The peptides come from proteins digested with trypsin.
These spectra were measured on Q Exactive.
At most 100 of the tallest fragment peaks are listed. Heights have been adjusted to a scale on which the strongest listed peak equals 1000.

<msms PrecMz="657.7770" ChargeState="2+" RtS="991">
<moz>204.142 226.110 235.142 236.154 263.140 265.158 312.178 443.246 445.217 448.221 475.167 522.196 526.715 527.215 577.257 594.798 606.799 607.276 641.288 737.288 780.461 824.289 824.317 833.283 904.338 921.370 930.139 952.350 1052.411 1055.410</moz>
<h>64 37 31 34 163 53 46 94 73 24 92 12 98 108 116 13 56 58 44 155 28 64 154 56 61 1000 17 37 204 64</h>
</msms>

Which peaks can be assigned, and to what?
y(4) 448.221, y(5) +E 577.257, y(6) +C[+57.0215] 737.288, y(7) +S 824.317, y(8) +P 921.370, y(9) +M 1052.411, y(9)++ 526.715, b(2) +YV 263.140, y(8)-NH3 904.338, a(2) 235.142, y(9)++ isotope 527.215

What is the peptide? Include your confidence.
YVMPSC[+57.0215]ESDAR [0.99]